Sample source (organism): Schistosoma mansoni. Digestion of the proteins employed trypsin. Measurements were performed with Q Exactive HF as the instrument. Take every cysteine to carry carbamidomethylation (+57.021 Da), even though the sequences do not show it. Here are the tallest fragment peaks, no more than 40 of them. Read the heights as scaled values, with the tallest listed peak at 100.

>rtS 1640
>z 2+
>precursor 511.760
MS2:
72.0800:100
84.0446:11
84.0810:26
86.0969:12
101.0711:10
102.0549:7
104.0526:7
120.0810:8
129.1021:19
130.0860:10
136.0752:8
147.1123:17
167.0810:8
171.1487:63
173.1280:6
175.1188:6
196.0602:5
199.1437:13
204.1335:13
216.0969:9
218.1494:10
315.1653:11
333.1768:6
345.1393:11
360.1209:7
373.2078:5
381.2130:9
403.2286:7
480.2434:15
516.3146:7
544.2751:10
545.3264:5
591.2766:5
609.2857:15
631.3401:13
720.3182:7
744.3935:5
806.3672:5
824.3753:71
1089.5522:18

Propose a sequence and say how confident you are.
VVSQEFEGK (prob. 0.99)

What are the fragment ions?
72.0800 [imm(V)], 84.0446 [imm(E-18)], 84.0810 [imm(K-17)], 101.0711 [imm(Q)], 102.0549 [imm(E)], 120.0810 [imm(F)], 129.1021 [y1-18], 130.0860 [y1-17], 147.1123 [y1], 171.1487 [a2], 199.1437 [b2], 204.1335 [y2], 216.0969 [internal SQ], 315.1653 [y3-18], 333.1768 [y3], 345.1393 [internal SQE], 480.2434 [y4], 591.2766 [y5-18], 609.2857 [y5], 720.3182 [y6-17], 806.3672 [y7-18], 824.3753 [y7]

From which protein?
BolA-like protein (A0A5K4F8R5), residues 34 to 42; the same sequence is also encoded elsewhere (other genes: 1).

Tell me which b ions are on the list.
b2.

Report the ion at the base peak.
m/z 72.0800, ion imm(V), the immonium ion of valine.